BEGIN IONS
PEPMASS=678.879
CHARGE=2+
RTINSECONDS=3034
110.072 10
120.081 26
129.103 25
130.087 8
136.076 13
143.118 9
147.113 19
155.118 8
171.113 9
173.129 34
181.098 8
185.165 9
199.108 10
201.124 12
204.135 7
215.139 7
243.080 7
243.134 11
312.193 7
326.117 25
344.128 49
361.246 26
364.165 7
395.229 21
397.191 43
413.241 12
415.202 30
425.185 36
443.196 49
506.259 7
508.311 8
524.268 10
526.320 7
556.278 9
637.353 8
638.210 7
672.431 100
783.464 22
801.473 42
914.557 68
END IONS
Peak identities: 147.113 = y1 +K, 361.246 = y3 +TI, 672.431 = y6 +PTI, 801.473 = y7 +E, 914.557 = y8 +L, 243.080 = b2 +(pyro)-QM, 344.128 = b3 +T, 443.196 = b4 +V, 556.278 = b5 +L, 129.103 = y1-H2O, 130.087 = y1-NH3, 783.464 = y7-H2O, 326.117 = b3-H2O, 425.185 = b4-H2O, 415.202 = a4, 171.113 = int PT-CO, 173.129 = int TV-CO, 181.098 = int PT-H2O, 199.108 = int PT, 201.124 = int TV, 215.139 = int TI, 243.134 = int LE, 312.193 = int PTI, 413.241 = int PTIT, 526.320 = int PTITI
Proposed peptide: (pyro)-QMTVLEPTITIK [very high, 99%]
Chemical formula: C61H105N13O19S
Backbone bonds with an ion: 7 of 11
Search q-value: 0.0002
Order not fixed by the main ion series: Q1-M2, P7-I9, T10-I11

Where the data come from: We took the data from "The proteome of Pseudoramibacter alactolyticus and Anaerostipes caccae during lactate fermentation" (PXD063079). Organisms in this study: Anaerostipes caccae and Pseudoramibacter alactolyticus. Experimental condition: material: cells; time: mid-exponential phase. Protein cleavage by trypsin. Instrument: Q Exactive, HCD.